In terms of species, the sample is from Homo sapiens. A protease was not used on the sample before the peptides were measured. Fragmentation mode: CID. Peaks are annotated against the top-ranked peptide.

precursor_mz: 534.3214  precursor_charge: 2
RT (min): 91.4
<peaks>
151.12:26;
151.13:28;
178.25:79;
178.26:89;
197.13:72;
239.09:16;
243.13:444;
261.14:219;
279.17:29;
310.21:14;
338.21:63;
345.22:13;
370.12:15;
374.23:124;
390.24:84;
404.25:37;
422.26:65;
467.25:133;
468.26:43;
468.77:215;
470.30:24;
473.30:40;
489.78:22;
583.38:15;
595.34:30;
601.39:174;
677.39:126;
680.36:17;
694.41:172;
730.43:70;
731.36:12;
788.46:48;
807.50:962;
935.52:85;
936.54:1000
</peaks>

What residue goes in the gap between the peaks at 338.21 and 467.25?
The gap is 129.04, which matches glutamate (E), residue mass 129.04.

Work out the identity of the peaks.
197.13 a2, 243.13 y2-H2O, 261.14 y2, 310.21 a3, 338.21 b3, 374.23 y3, 404.25 b7^2, 422.26 y7^2, 467.25 b4, 468.77 b8^2, 470.30 y8-NH3^2, 473.30 y4, 583.38 y5-H2O, 595.34 b5, 601.39 y5, 677.39 b6-NH3, 694.41 b6, 730.43 y6, 807.50 b7, 936.54 b8

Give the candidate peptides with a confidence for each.
* [Gln->pyro-Glu]-QLLEKVIEL 0.99

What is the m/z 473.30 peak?
Peak m/z 473.30 -> y4: the last 4 residues (VIEL), charge 1+.